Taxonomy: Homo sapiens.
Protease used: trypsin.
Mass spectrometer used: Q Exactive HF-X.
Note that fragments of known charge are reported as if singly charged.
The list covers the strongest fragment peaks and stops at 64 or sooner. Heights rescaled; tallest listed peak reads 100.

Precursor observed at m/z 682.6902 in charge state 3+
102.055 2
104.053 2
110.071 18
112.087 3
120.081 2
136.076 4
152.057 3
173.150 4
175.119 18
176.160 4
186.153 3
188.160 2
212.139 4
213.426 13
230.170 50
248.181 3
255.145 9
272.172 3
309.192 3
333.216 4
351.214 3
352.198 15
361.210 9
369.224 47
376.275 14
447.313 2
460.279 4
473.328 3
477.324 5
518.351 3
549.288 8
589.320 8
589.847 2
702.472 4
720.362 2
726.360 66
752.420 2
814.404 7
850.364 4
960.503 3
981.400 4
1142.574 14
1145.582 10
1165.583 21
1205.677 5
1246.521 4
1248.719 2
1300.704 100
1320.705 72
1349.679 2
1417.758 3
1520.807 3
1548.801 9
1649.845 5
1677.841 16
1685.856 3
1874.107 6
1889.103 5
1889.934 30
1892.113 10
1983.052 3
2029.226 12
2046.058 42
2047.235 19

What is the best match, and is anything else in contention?
1. (tmt)-MVEMQK(tmt)DPMEPPR, 0.99

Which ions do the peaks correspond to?
175.119: y1 +R
272.172: y2 +P
369.224: y3 +P
726.360: y6 +PME
1685.856: y12
361.210: b1 +(tmt)-M
460.279: b2 +V
589.320: b3 +E
720.362: b4 +M
1205.677: b6 +QK(tmt)
1320.705: b7 +D
1417.758: b8 +P
1548.801: b9 +M
1677.841: b10 +E
255.145: y2-NH3
351.214: y3-H2O
352.198: y3-NH3
333.216: a1
1520.807: a9
1649.845: a10
2046.058: precursor
102.055: Imm-E
104.053: Imm-M
112.087: Imm-R-NH3
230.170: intact tag

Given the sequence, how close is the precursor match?
The calculated value is m/z 682.6911, and the resulting error is -1.3 ppm.

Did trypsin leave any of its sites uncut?
Yes, 1: after K6.

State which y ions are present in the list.
y1, y2, y3, y6 and y12.